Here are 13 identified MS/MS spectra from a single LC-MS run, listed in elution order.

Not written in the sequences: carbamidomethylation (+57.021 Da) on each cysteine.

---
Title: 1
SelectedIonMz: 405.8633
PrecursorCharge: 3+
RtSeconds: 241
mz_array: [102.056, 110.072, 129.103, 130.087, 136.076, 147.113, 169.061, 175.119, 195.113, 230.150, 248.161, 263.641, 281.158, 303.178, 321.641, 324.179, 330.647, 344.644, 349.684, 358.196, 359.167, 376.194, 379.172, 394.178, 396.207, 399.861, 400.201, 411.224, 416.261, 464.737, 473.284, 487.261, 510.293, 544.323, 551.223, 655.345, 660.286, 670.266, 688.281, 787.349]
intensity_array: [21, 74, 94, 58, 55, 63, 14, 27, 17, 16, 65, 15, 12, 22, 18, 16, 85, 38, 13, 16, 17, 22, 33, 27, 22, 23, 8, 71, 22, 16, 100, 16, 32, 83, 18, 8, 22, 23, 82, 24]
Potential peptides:
- EGTHGSHVYTK | 99%
Matched peaks:
m/z 129.103: y1-H2O
m/z 688.281: b7-H2O
m/z 110.072: imm H
m/z 411.224: y3
m/z 248.161: y2
m/z 147.113: y1
m/z 130.087: y1-NH3
m/z 136.076: imm Y
m/z 344.644: b7-H2O^2+
m/z 510.293: y4
m/z 394.178: b8-H2O^2+
m/z 787.349: b8-H2O
m/z 399.861: p-H2O^3+
m/z 396.207: y7^2+
m/z 102.056: a1
m/z 551.223: b6-H2O
m/z 230.150: y2-H2O
m/z 464.737: y8^2+
m/z 324.179: y5^2+
m/z 169.061: b2-H2O
m/z 400.201: internal-HVY

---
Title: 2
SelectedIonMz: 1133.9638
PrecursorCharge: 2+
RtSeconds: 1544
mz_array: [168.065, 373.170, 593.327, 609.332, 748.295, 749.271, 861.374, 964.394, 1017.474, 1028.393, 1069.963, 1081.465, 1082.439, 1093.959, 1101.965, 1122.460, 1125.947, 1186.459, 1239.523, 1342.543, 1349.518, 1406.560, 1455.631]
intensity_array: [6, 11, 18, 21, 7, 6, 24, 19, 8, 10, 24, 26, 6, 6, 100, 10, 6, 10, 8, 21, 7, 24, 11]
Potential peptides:
- KEDSCQLGYSAGPCM[+15.9949]GM[+15.9949]TSR | 90%
Matched peaks:
m/z 1101.965: p-CH4SO^2+
m/z 1081.465: b9
m/z 861.374: b7
m/z 1406.560: y13
m/z 1342.543: y13-CH4SO
m/z 964.394: y9-CH4SO
m/z 373.170: b3
m/z 1455.631: y14-CH4SO
m/z 1122.460: y11-CH4SO
m/z 1028.393: y9
m/z 1186.459: y11
m/z 1239.523: b11
m/z 748.295: b6
m/z 1349.518: y12

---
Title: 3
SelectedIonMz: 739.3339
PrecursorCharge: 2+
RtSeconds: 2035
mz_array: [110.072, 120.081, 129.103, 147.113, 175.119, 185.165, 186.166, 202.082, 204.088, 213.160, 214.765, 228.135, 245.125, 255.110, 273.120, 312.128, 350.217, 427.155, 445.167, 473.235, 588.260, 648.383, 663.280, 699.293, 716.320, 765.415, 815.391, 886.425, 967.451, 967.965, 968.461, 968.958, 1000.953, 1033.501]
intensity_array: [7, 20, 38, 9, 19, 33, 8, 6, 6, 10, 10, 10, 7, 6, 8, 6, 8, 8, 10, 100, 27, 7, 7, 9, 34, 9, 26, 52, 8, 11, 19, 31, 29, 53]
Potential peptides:
- GDSGGAFAVQDPNDK | 99%
Matched peaks:
m/z 473.235: y4
m/z 1033.501: y9
m/z 886.425: y8
m/z 129.103: y1-H2O
m/z 716.320: y6
m/z 588.260: y5
m/z 815.391: y7
m/z 120.081: imm F
m/z 445.167: b6
m/z 228.135: internal-VQ
m/z 699.293: y6-NH3
m/z 147.113: y1
m/z 427.155: b6-H2O
m/z 273.120: internal-SGGA
m/z 202.082: internal-SGG

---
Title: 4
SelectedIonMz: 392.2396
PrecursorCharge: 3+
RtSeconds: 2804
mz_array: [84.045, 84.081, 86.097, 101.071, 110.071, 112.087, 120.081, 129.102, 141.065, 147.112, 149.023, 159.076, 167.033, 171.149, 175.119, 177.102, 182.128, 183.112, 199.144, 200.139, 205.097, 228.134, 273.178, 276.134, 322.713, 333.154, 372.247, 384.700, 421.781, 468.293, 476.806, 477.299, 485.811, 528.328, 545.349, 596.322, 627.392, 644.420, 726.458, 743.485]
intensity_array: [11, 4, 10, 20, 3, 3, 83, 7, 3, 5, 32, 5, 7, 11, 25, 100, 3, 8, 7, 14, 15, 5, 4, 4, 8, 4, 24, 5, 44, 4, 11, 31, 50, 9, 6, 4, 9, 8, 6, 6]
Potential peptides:
- GFQVVVTLRR | 99%
Matched peaks:
m/z 177.102: a2
m/z 120.081: imm F
m/z 485.811: y8^2+
m/z 421.781: y7^2+
m/z 477.299: y8-NH3^2+
m/z 175.119: y1
m/z 372.247: y6^2+
m/z 101.071: imm Q
m/z 205.097: b2
m/z 200.139: internal-QV-CO
m/z 476.806: y8-H2O^2+
m/z 171.149: internal-VV-CO
m/z 84.045: imm Q-NH3
m/z 86.097: imm L/I
m/z 627.392: y5-NH3
m/z 528.328: y4-NH3
m/z 322.713: y5^2+
m/z 644.420: y5
m/z 199.144: internal-VV
m/z 743.485: y6
m/z 545.349: y4
m/z 726.458: y6-NH3
m/z 228.134: internal-QV
m/z 276.134: internal-FQ
m/z 273.178: y4^2+
m/z 333.154: b3
m/z 112.087: imm R-NH3

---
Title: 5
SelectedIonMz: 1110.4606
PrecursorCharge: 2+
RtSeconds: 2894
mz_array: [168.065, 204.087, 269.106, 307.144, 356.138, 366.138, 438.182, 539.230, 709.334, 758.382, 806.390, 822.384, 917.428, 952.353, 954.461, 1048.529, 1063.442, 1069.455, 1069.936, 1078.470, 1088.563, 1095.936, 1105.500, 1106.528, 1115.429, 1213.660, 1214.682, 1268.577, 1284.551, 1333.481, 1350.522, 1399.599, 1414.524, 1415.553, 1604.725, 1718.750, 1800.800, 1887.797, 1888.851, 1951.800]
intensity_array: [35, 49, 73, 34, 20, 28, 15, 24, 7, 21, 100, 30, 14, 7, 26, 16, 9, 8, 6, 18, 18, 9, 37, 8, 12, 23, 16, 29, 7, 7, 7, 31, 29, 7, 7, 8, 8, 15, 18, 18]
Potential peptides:
- MHSM[+15.9949]NGFMYGNQPGLTMCK | 85%
- MHSMNGFM[+15.9949]YGNQPGLTMCK | 15%
Matched peaks, assuming the first:
m/z 806.390: y7
m/z 269.106: b2
m/z 1105.500: y10
m/z 307.144: y2
m/z 1399.599: y12
m/z 1414.524: b12
m/z 1268.577: y11
m/z 539.230: y4
m/z 356.138: b3
m/z 1951.800: y17
m/z 438.182: y3
m/z 917.428: y8-NH3
m/z 1115.429: b9
m/z 709.334: y6
m/z 952.353: b8

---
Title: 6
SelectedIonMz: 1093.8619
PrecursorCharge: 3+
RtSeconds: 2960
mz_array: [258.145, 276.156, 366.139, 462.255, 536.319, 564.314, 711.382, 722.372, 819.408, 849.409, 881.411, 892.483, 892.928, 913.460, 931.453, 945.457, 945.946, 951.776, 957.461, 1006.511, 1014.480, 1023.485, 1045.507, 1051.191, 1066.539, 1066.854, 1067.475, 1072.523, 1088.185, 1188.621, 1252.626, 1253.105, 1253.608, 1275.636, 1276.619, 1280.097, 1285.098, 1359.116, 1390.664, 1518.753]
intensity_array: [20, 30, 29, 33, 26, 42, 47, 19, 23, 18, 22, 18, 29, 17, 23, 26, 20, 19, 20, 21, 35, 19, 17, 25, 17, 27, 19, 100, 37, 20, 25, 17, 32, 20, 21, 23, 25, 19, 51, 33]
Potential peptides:
- VLVDHFGYTKDDKHEQDM[+15.9949]VNGIM[+15.9949]LSVEK | 90%
Matched peaks:
m/z 1072.523: p-CH4SO^3+
m/z 1390.664: b12
m/z 711.382: b6
m/z 564.314: b5
m/z 1088.185: p-NH3^3+
m/z 1014.480: b17^2+
m/z 462.255: y4
m/z 1518.753: b13
m/z 1253.608: y22-CH4SO^2+ isotope
m/z 276.156: y2
m/z 892.928: b15^2+
m/z 536.319: a5
m/z 945.457: y16^2+
m/z 1252.626: y11
m/z 1285.098: y22^2+
m/z 819.408: b14-H2O^2+
m/z 881.411: y15^2+
m/z 258.145: y2-H2O
m/z 1188.621: y11-CH4SO
m/z 1275.636: b11
m/z 722.372: y6
m/z 849.409: y15-CH4SO^2+
m/z 892.483: y8
m/z 913.460: b8-H2O
m/z 1253.105: y22-CH4SO^2+

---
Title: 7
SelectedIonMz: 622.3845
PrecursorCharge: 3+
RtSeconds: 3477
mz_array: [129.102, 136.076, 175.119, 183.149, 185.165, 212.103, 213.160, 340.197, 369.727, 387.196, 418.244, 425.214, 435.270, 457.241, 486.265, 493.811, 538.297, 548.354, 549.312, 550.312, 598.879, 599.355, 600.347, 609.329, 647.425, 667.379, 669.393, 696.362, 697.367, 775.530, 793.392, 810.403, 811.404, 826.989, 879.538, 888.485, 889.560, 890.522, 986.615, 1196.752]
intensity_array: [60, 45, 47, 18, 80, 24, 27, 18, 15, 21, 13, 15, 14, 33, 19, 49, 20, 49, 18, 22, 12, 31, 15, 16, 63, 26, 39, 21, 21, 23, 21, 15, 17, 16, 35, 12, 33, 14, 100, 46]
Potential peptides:
- LVDGKGVPIPNKVIFIR | 99%
Matched peaks:
m/z 986.615: y8
m/z 185.165: a2
m/z 647.425: y5
m/z 548.354: y4
m/z 493.811: y8^2+
m/z 175.119: y1
m/z 1196.752: y10
m/z 669.393: b7
m/z 889.560: y7
m/z 213.160: b2
m/z 212.103: internal-PN
m/z 340.197: internal-PNK
m/z 826.989: y15^2+
m/z 435.270: y3
m/z 418.244: y3-NH3
m/z 598.879: y10^2+

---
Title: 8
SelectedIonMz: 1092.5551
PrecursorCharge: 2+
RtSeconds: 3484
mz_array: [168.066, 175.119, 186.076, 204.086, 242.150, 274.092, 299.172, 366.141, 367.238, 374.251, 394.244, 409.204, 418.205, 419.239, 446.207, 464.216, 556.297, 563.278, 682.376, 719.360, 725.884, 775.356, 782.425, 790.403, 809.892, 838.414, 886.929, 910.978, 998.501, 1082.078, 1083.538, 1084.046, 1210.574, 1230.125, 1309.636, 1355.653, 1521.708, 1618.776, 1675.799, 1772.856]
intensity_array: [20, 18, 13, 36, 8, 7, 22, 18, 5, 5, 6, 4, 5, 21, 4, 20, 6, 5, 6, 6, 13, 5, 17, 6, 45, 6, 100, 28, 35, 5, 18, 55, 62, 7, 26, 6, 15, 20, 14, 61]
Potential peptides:
- QLGLPGPPDVPDHAAYHPFR | 99%
Matched peaks:
m/z 886.929: y16^2+
m/z 1210.574: y10
m/z 1772.856: y16
m/z 1084.046: p-NH3^2+
m/z 809.892: y14^2+
m/z 998.501: y8
m/z 1309.636: y11
m/z 299.172: b3
m/z 419.239: y3
m/z 1618.776: y14
m/z 464.216: internal-PGPPD
m/z 1083.538: p-H2O^2+
m/z 175.119: y1
m/z 1521.708: y13
m/z 1675.799: y15
m/z 242.150: b2
m/z 838.414: y15^2+
m/z 790.403: y6
m/z 556.297: y4
m/z 394.244: b4-H2O
m/z 719.360: y5

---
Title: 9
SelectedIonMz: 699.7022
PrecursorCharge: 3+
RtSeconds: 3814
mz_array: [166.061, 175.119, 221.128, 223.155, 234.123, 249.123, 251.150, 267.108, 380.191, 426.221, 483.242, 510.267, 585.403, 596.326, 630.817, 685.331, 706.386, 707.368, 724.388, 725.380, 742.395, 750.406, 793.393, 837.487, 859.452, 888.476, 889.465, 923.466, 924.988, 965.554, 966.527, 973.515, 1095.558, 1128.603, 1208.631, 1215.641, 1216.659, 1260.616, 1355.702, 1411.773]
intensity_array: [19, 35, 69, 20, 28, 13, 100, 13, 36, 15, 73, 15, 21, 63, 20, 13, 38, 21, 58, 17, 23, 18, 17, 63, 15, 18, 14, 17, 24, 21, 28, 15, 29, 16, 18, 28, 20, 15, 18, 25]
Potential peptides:
- TFKDLHFLEELQLGHNR | 99%
Matched peaks:
m/z 483.242: y4
m/z 221.128: a2
m/z 596.326: y5
m/z 724.388: y6
m/z 175.119: y1
m/z 1095.558: y9
m/z 966.527: y8
m/z 924.988: y15^2+
m/z 742.395: b6
m/z 707.368: y6-NH3
m/z 630.817: b10^2+
m/z 1355.702: y11
m/z 1208.631: y10
m/z 426.221: y3
m/z 1260.616: b10
m/z 889.465: b7
m/z 249.123: b2
Apparently also in the isolation window: LHEAFSPVSYQHDLALLR [z=3] - b2 251.150, b3 380.191, b6 685.331, y8 965.554, y12 1411.773

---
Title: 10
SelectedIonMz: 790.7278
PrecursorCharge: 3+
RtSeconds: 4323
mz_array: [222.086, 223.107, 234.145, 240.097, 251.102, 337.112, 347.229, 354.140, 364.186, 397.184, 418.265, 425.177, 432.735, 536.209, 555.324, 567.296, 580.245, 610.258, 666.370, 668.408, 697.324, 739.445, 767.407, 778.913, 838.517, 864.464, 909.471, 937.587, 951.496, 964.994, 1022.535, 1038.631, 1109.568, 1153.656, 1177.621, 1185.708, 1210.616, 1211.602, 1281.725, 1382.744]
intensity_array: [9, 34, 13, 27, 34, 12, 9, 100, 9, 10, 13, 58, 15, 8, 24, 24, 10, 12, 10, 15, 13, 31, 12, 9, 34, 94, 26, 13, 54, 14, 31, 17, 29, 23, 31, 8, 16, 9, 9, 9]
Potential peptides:
- [-17.0265]-QQNAQGGFSSTQDTVVALHALSK | 99%
Matched peaks:
m/z 354.140: b3
m/z 425.177: b4
m/z 838.517: y8
m/z 739.445: y7
m/z 240.097: b2
m/z 909.471: y18^2+
m/z 555.324: y5
m/z 1153.656: y11
m/z 1038.631: y10
m/z 668.408: y6
m/z 964.994: y19-NH3^2+
m/z 418.265: y4
m/z 937.587: y9
m/z 234.145: y2
m/z 337.112: b3-NH3
m/z 610.258: b6
m/z 397.184: a4
m/z 1281.725: y12
m/z 778.913: y15^2+
m/z 347.229: y3
m/z 222.086: b2-H2O
m/z 536.209: b5-NH3
Apparently also in the isolation window: SYLSM[+15.9949]VGSCCTSASPTVCFLK [z=3] - b2 251.102, b3 364.186, y4 567.296, b6 697.324, y6 767.407, y7 864.464, y8 951.496, y9 1022.535, y10 1109.568, y11 1210.616

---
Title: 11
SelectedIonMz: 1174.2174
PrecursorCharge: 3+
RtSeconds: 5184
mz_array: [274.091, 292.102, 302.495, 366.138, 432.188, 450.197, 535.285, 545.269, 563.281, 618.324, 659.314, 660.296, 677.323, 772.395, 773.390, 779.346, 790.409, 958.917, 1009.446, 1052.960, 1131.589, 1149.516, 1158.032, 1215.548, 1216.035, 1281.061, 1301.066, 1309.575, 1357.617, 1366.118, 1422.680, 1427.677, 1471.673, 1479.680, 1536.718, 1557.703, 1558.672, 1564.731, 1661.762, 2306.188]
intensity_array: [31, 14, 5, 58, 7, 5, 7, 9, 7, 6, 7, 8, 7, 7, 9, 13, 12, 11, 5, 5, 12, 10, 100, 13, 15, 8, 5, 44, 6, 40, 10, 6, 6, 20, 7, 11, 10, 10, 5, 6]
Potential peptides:
- TAGYGINILGMDPLSTPFDNEFYNGLCNRDR | 90%
Matched peaks:
m/z 1158.032: y19^2+
m/z 1309.575: y22^2+
m/z 1366.118: y23^2+
m/z 1479.680: y25^2+
m/z 779.346: y12^2+
m/z 1215.548: y20^2+
m/z 790.409: b8
m/z 958.917: y15^2+
m/z 1564.731: y27^2+
m/z 1149.516: y9-H2O
m/z 773.390: b8-NH3
m/z 545.269: b6-H2O
m/z 660.296: b7-NH3
m/z 1281.061: y21^2+
m/z 563.281: b6
m/z 677.323: b7
m/z 535.285: a6
m/z 432.188: b5-H2O
m/z 772.395: b8-H2O
m/z 659.314: b7-H2O
m/z 1009.446: y16^2+
m/z 1301.066: y22-NH3^2+
m/z 1052.960: y17^2+
m/z 450.197: b5

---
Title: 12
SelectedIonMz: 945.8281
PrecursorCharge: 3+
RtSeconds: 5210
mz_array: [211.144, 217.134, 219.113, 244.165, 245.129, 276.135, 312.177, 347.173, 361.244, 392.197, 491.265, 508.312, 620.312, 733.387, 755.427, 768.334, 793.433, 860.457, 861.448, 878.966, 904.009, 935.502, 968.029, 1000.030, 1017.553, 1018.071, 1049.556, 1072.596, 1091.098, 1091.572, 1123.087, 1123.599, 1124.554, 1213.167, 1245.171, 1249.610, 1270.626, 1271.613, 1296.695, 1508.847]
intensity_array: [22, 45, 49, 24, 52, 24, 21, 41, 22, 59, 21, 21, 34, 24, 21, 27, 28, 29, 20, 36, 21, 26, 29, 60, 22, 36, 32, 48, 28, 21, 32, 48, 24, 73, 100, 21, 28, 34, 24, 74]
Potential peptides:
- AFQPFFVELTM[+15.9949]PYSVIRGEVFTLK | 90%
Matched peaks:
m/z 1245.171: y21^2+
m/z 1508.847: y13
m/z 1213.167: y21-CH4SO^2+
m/z 1000.030: y17^2+
m/z 392.197: internal-PFF
m/z 219.113: b2
m/z 347.173: b3
m/z 878.966: y15^2+
m/z 1123.087: y19^2+
m/z 1049.556: y18^2+
m/z 968.029: y17-CH4SO^2+
m/z 1091.098: y19-CH4SO^2+
m/z 793.433: y7
m/z 935.502: y16^2+
m/z 733.387: internal-PFFVEL
m/z 361.244: y3
m/z 491.265: internal-PFFV
m/z 508.312: y4

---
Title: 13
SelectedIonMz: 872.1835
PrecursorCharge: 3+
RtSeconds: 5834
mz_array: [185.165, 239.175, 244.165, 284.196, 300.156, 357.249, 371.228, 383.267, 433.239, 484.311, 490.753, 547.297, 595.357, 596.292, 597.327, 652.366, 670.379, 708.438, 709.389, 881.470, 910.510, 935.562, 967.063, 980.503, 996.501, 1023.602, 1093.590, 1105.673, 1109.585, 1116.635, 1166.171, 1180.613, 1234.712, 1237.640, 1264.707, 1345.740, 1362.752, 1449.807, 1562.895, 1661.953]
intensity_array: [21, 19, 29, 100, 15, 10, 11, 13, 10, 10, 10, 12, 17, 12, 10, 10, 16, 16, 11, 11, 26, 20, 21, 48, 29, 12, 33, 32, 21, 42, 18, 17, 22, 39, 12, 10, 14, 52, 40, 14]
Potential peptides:
- GLLVGEILSAVLSQEGINILTHLPK | 90%
Matched peaks:
m/z 284.196: b3
m/z 1449.807: y13
m/z 1116.635: y21^2+
m/z 1562.895: y14
m/z 1105.673: y10
m/z 244.165: y2
m/z 910.510: y17^2+
m/z 1234.712: y11
m/z 967.063: y18^2+
m/z 935.562: y8
m/z 1166.171: y22^2+
m/z 595.357: y5
m/z 708.438: y6
m/z 300.156: internal-GEI
m/z 1362.752: y12
m/z 1661.953: y15
m/z 383.267: b4
m/z 1023.602: y19^2+
m/z 371.228: internal-LSAV
m/z 357.249: y3
m/z 1345.740: y12-NH3
Apparently also in the isolation window: LHLETDSLALVALGALDTALYAAGSK [z=3] - y5 433.239, y7 709.389, y9 881.470, b9 980.503, y10 996.501, b10 1093.590, y11 1109.585, y12 1180.613, y13 1237.640

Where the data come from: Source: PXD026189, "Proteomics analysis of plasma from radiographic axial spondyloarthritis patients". Organism(s): Homo sapiens. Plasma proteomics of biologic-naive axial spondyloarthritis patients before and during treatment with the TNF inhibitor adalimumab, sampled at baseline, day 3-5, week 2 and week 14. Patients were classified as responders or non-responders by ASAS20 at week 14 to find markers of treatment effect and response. Sample conditions: material: depleted plasma; time: baseline; treatment: none (pre-treatment); clinical group: axial spondyloarthritis, responder. The peptides result from digestion with trypsin. Analysis was carried out on Q Exactive HF.